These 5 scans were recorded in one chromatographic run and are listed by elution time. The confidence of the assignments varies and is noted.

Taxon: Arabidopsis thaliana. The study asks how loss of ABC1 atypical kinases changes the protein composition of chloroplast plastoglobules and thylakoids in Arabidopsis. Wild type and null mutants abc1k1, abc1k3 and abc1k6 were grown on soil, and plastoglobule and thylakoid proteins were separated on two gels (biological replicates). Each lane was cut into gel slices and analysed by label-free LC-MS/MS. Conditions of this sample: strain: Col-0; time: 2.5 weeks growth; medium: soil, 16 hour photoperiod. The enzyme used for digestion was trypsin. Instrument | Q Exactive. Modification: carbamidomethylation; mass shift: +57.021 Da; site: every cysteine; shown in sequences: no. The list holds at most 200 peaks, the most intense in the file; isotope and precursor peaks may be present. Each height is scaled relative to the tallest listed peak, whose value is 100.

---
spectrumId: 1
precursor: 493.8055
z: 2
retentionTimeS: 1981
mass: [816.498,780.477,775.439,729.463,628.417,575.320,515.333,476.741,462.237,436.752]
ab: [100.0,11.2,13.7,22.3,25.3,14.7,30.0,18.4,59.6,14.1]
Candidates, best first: {"GISTINLIR": "firm"}
Elemental formula: C43H79N13O13
Matched peaks:
816.498,y7
515.333,y4
628.417,y5
729.463,y6

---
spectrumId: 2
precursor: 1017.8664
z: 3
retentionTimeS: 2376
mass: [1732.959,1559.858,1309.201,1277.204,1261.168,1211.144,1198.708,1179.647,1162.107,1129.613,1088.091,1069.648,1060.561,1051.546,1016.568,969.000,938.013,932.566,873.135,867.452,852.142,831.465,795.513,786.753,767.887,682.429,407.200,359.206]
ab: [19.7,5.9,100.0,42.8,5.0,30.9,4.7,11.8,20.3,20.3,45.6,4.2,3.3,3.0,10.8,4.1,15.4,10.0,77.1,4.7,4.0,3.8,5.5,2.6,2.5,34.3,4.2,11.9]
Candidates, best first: {"DVGYPVVM[Oxidation]GSGVAAASTYLQHHIPLIPSR": "good"}
Elemental formula: C137H215N37O40S
Matched peaks:
1309.201,y25^2
1088.091,y21^2
1277.204,y25-CH4SO^2
682.429,y6
1211.144,y23^2
1732.959,y15
938.013,y17^2
359.206,y3
932.566,y8
795.513,y7
831.465,y14^2

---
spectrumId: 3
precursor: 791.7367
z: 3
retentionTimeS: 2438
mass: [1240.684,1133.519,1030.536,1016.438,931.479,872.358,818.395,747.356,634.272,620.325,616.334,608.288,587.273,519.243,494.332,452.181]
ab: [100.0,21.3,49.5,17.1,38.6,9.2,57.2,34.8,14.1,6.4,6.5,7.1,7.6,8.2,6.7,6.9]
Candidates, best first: {"LDDGSVVNM[Oxidation]SVPIVLAIDDEQK": "good"}
Elemental formula: C101H169N25O38S
Matched peaks:
1240.684,y11
818.395,y7
931.479,y8
747.356,y6
1133.519,b11
1016.438,b10-H2O
634.272,y5
519.243,y4
587.273,b6

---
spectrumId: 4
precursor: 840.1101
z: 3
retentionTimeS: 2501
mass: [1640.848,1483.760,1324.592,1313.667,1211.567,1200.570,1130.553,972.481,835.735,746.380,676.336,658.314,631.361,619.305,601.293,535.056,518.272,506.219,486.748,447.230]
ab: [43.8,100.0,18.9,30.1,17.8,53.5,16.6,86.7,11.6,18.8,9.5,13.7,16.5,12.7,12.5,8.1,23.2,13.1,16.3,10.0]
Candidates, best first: {"FLTGAEFIGVGLLNNPEDIAYHK": "good"}
Elemental formula: C117H176N28O34
Matched peaks:
1483.760,y13
972.481,y8
1200.570,y10
1313.667,y11
518.272,y4
746.380,y6
631.361,y5
486.748,y8^2
619.305,b6
601.293,b6-H2O
447.230,y3

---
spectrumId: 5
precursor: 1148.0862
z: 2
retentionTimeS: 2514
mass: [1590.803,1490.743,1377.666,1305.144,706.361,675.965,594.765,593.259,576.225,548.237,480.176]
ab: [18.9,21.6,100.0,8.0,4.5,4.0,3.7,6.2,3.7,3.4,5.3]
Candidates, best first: {"NSYDLIVLPGGLGGAEAFASSEK": "tentative"}
Matched peaks:
1377.666,y15
1490.743,y16
593.259,b5
480.176,b4
576.225,b5-NH3